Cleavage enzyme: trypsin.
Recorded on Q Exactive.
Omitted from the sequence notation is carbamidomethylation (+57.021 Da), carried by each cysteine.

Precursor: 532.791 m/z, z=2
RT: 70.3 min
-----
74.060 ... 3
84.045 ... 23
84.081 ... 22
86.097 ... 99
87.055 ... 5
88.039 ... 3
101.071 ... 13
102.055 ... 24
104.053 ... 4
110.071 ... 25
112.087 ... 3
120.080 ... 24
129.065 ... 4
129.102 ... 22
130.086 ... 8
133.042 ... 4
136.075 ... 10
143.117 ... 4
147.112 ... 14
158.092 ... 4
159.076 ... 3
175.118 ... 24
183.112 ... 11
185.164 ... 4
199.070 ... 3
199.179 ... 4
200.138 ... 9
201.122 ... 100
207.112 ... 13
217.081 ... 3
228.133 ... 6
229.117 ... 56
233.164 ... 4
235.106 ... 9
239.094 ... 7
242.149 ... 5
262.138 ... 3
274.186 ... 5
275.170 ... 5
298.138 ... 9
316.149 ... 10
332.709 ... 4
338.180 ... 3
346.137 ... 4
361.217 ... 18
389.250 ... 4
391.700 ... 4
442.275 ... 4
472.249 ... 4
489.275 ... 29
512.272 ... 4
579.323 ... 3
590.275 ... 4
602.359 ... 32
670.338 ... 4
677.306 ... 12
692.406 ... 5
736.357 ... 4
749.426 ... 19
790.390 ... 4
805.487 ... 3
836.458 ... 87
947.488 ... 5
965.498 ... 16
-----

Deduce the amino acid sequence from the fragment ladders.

A neutral mass of 1063.567 Da follows from the precursor at m/z 532.791 with charge 2+.

y ladder, starting at 19.018 for water plus a proton, read from the C-terminus:
y1 175.118: +156.100 = R
y2 274.186: +99.068 = V
y3 361.217: +87.031 = S
y4 489.275: +128.058 = Q
y5 602.359: +113.084 = L/I
y6 749.426: +147.067 = F
y7 836.458: +87.032 = S
y8 965.498: +129.040 = E
Interval from the last y ion to the full peptide (MH+): 99.08 = V

The b ions, taken from the N-terminus, build up from a proton (1.007):
b2 229.117: +228.110 = possibly D + L/I, or E + V, or M + P
b3 316.149: +87.032 = S

Match: VESFLQSVR, calculated mass 1063.566 Da. The steps do not tell L from I, so the letters chosen there are not shown by the ladders.

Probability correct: 0.99
Fragment matches:
imm. E-H2O: 84.05
imm. L/I: 86.10
imm. Q: 101.07
imm. E: 102.06
imm. R-NH3: 112.09
imm. F: 120.08
y(1)-NH3: 158.09
y(1): 175.12
int ES-H2O: 199.07
a(2): 201.12
int SF-CO: 207.11
int ES: 217.08
b(2): 229.12
int SF: 235.11
int LQ: 242.15
y(2): 274.19
b(3)-H2O: 298.14
b(3): 316.15
y(3): 361.22
y(4)-NH3: 472.25
y(4): 489.28
y(5): 602.36
y(6): 749.43
y(7): 836.46
y(8)-H2O: 947.49
y(8): 965.50